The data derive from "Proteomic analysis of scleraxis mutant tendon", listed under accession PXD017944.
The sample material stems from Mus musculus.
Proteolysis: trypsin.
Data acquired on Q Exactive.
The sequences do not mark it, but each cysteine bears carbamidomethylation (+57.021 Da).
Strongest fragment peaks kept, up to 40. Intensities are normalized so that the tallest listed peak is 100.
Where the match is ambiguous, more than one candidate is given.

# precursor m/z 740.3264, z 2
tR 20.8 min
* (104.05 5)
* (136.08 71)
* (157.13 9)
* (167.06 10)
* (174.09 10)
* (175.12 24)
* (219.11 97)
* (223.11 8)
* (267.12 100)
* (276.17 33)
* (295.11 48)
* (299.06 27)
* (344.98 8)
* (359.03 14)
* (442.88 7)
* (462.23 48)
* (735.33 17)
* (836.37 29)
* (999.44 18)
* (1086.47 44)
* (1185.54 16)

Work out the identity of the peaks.
104.05,M immonium
136.08,Y immonium
175.12,y1
267.12,a2
276.17,y2
295.11,b2
462.23,y4
735.33,y7
836.37,y8
999.44,y9
1086.47,y10
1185.54,y11

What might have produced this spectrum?
YMVSYTSADGETR - 99%

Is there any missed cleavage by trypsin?
Zero missed sites.

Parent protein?
Tenascin-N (Tnn, Q80Z71), residues 649 to 661.

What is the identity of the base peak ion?
The ion observed at m/z 267.12 is a2. It represents the first 2 residues (YM), charge 1+, minus CO.